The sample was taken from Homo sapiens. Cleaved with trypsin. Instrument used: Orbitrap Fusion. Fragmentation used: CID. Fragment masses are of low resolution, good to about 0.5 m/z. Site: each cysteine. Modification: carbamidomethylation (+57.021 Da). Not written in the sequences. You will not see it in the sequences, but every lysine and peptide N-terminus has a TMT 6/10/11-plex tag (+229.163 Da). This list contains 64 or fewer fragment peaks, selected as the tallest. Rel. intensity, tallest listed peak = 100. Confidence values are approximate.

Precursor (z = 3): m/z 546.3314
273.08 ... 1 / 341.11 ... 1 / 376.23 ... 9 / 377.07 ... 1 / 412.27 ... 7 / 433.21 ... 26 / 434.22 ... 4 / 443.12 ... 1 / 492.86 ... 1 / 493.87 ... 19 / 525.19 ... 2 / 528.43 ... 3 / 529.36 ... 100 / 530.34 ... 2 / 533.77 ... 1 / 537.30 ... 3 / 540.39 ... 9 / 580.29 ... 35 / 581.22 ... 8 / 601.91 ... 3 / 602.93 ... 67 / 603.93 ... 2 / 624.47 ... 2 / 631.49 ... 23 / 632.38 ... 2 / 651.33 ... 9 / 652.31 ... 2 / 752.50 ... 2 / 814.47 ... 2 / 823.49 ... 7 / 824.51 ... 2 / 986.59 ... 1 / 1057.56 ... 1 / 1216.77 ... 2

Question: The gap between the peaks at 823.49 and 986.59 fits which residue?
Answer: The match is tyrosine (Y): gap 163.10, residue mass 163.06.

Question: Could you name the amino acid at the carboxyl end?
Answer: Lysine (K)

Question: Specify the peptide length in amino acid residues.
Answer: 11 residues in total.

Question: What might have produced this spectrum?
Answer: VPVVQAYAFGK
Reliability: 99%

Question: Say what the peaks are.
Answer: 376.23 [y1+]; 433.21 [y2+]; 580.29 [y3+]; 651.33 [y4+]; 814.47 [y5+]; 752.50 [b5+]; 823.49 [b6+]; 412.27 [b6++]; 986.59 [b7+]; 493.87 [b7++]; 1057.56 [b8+]; 529.36 [b8++]; 602.93 [b9++]; 631.49 [b10++]; 540.39 [prec-H2O+++]; 377.07 [y1+ isotope]; 434.22 [y2+ isotope]; 581.22 [y3+ isotope]; 652.31 [y4+ isotope]; 824.51 [b6+ isotope]

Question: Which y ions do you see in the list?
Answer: y1, y2, y3, y4 and y5.

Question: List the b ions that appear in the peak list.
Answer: b5, b6, b7, b8, b9 and b10.